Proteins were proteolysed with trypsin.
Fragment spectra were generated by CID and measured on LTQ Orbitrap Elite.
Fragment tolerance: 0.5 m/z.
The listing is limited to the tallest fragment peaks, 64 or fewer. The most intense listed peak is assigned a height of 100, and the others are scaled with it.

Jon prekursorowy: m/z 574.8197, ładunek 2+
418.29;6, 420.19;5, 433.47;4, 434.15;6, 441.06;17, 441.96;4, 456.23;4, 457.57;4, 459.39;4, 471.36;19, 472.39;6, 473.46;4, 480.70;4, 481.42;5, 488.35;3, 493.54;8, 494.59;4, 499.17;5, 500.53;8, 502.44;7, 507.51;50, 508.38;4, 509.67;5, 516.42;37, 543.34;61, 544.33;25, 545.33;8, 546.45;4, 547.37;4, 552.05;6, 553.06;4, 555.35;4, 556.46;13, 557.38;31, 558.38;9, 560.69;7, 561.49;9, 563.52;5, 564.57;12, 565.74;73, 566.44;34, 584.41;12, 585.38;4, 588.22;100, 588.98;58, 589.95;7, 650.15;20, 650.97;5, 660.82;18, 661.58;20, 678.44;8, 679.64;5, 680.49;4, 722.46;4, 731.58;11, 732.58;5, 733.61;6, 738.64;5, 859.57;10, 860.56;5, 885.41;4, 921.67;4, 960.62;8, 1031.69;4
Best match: KADGVIFQTAV, probability 98%
PTMs: none | Precursor error: +1.0 ppm | Share of listed intensity explained: 26% | Backbone bonds with an ion: 6 of 10 | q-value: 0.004 | Neutral mass: 1147.625 Da | Order taken from the database: K1-V5
Ion assignments: 418.29 y4, 471.36 b5, 472.39 b5 M+1, 516.42 b10^2, 547.37 y5-18, 556.46 a6, 565.74 p-18^2, 584.41 b6, 585.38 b6 M+1, 678.44 y6, 731.58 b7, 732.58 b7 M+1, 859.57 b8, 860.56 b8 M+1, 960.62 b9, 1031.69 b10